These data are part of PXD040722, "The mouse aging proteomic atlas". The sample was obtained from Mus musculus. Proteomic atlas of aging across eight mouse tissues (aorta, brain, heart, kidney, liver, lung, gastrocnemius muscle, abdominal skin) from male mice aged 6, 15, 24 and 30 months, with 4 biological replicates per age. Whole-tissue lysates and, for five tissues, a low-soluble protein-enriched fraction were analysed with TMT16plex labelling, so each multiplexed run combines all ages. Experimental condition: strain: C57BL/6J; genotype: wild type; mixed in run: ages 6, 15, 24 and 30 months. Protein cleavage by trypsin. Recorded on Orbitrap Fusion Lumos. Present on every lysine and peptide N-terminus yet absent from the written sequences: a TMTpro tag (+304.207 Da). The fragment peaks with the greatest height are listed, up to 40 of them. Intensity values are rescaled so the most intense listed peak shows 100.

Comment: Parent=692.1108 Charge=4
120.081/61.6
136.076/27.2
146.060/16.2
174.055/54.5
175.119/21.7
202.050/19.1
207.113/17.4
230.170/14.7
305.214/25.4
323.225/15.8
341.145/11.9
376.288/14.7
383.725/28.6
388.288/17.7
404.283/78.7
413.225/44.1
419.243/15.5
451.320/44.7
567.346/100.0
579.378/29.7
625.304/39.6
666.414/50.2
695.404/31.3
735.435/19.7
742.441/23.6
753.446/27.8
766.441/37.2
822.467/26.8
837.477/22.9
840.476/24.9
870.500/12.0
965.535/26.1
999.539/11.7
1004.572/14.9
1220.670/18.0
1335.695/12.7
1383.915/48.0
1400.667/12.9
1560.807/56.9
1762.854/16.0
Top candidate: VYVSSFW[+31.9898]PQDYKPDTHR
Certainty: strong, 90%
Monoisotopic mass: 2764.4106 Da; Precursor error: +1.3 ppm; Bond coverage: 11 of 16; From protein: Sarcalumenin (Srl, Q7TQ48); Residues: 287-303; Protein's organism: Mus musculus; Observed mass: 2764.414 Da; Order taken from the database: F6-W7, P8-Q9, Y11-K12, P13-D14, T15-H16
Ion assignments:
- y_1, 175.119
- y_3, 413.225
- y_5, 625.304
- y_7, 1220.670
- y_8, 1335.695
- y_10, 1560.807
- b_1, 404.283
- b_2, 567.346
- b_3, 666.414
- b_4, 753.446
- b_5, 840.476
- b_4-H2O, 735.435
- b_5-H2O, 822.467
- a_1, 376.288
- PQD internal, 341.145
- Imm-F, 120.081
- Imm-Y, 136.076
- cleaved tag, 305.214